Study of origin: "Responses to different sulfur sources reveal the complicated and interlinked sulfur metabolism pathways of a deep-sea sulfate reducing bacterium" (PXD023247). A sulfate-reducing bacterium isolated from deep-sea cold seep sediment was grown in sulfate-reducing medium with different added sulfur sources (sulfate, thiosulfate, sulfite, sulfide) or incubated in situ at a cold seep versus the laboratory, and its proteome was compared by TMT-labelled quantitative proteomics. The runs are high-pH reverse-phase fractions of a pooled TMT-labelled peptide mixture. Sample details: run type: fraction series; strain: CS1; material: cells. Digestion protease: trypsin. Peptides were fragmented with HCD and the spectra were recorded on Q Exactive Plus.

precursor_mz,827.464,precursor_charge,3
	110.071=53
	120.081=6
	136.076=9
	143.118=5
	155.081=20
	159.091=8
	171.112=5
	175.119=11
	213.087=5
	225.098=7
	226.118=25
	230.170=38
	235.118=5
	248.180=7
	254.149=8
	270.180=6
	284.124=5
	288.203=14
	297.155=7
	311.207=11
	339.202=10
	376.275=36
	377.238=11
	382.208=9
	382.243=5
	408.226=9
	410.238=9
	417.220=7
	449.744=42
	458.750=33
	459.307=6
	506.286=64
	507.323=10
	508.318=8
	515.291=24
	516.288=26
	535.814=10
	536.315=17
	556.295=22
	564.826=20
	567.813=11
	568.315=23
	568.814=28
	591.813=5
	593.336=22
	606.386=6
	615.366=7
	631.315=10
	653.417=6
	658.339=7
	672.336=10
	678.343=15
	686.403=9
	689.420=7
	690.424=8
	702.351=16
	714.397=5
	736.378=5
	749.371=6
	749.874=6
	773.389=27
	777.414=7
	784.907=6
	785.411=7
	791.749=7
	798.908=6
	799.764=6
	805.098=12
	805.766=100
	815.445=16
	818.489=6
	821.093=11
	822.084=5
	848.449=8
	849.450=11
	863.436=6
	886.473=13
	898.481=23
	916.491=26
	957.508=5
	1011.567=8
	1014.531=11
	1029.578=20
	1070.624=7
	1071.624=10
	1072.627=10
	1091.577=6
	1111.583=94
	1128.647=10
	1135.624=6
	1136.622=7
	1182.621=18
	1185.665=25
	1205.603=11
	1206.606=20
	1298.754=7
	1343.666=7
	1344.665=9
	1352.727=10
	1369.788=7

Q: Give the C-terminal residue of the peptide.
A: Arginine, i.e. R.

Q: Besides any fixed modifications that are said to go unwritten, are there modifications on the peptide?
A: Yes - a TMT 6/10/11-plex tag on the N-terminus.

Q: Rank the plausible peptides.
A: (+229.16)-INASAETLVGIAPGAIAADVNQR 99%

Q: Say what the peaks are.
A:
| m/z | ion |
|---|---|
| 175.119 | y1 |
| 226.118 | internal APG |
| 230.170 | cleaved tag |
| 270.180 | internal LVG |
| 297.155 | internal APGA |
| 339.202 | internal GIAP |
| 410.238 | internal PGAIA |
| 417.220 | y3 |
| 516.288 | y4 |
| 556.295 | y11 2+ |
| 591.813 | y12 2+ |
| 615.366 | b4 |
| 631.315 | y5 |
| 686.403 | b5 |
| 702.351 | y6 |
| 773.389 | y7 |
| 815.445 | b6 |
| 886.473 | y8 |
| 898.481 | b7-H2O |
| 916.491 | b7 |
| 957.508 | y9 |
| 1011.567 | b8-H2O |
| 1014.531 | y10 |
| 1029.578 | b8 |
| 1111.583 | y11 |
| 1128.647 | b9 |
| 1182.621 | y12 |
| 1185.665 | b10 |
| 1298.754 | b11 |
| 1352.727 | y14 |
| 1369.788 | b12 |
Probably mixed in: (+229.16)-FWDVALEDHPGVQM(+15.99)VMK(+229.16), 3+, precursor 826.10. Ions: y1 376.275, y3 606.386, b3 678.343, b4 777.414, b5 848.449, b8 1205.603